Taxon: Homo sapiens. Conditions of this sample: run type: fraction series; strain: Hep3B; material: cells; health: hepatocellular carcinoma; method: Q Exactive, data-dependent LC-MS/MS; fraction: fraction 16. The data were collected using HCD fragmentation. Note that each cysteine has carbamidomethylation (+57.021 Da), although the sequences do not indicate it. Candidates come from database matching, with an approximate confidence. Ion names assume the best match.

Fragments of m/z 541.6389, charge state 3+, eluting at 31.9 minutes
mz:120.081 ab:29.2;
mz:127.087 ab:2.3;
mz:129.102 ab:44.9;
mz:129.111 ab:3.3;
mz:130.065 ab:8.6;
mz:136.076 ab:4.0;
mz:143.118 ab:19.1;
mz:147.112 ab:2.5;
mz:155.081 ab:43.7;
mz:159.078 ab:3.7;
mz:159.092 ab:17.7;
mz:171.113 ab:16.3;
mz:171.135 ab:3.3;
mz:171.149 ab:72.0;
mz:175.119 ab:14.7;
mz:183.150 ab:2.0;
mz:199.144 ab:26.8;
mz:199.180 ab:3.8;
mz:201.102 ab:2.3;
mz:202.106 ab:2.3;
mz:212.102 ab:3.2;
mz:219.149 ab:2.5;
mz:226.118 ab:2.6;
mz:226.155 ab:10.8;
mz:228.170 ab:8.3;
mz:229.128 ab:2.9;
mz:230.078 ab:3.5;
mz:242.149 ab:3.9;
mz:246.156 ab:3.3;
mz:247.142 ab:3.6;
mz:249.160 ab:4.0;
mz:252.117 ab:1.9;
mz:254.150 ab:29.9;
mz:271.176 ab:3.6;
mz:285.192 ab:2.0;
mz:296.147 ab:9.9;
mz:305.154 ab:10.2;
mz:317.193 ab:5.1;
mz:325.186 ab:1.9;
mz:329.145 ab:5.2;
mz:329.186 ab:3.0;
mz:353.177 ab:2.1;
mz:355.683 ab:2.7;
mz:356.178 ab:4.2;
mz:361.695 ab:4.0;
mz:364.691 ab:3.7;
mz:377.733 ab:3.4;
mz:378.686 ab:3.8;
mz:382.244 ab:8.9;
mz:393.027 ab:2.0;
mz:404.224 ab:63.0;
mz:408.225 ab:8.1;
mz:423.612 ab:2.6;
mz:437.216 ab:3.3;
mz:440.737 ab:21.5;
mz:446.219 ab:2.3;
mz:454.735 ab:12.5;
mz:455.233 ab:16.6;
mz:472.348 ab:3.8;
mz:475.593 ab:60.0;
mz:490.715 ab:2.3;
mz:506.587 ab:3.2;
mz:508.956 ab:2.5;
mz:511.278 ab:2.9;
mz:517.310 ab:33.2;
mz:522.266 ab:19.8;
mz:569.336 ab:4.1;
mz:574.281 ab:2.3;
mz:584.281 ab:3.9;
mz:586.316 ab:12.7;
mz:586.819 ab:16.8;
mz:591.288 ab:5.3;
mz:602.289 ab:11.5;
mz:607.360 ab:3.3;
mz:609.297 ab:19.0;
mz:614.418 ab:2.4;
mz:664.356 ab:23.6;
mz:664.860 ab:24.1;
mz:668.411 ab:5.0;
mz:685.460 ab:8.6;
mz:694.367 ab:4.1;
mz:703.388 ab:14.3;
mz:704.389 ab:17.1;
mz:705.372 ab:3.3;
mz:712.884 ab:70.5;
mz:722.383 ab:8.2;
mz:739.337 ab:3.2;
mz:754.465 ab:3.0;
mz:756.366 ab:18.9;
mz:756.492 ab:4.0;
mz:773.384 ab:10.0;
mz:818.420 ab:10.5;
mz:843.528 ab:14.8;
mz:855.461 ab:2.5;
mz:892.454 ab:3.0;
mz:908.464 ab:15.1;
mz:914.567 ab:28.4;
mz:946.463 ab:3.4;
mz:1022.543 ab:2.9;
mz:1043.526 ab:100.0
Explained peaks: y_1 +R (175.119) | y_2 +A (246.156) | y_3 +A (317.193) | y_4 +S (404.224) | y_5 +I (517.310) | y_6 +W (703.388) | y_7 +D (818.420) | y_9 +PQ (1043.526) | y_9++ (522.266) | y_10++ +K (586.316) | y_12++ +GV (664.356) | y_13++ +P (712.884) | y_13+++ (475.593) | b_2 +VV (199.144) | y_2-NH3 (229.128) | a_2 (171.149) | internal PG-CO (127.087) | internal PG (155.081) | internal SA (159.078) | internal PQ (226.118) | internal KP (226.155) | internal VK (228.170) | internal VPG (254.150) | internal GVK (285.192) | internal PGVK (382.244) | internal PGVKPQ (607.360) | immonium W (159.092) | y_10++ 13C (586.819) | y_12++ 13C (664.860)
Best match: VVPGVKPQDWISAAR
ID confidence: 0.99
PTMs: none; Elemental formula: C74H119N21O20; Theoretical neutral mass: 1621.8940 Da; Error: +0.5 ppm; Cleavages seen: 11 of 14; Protein match: Endoplasmic reticulum membrane protein complex subunit 7 (EMC7, Q9NPA0); Precursor neutral mass: 1621.895 Da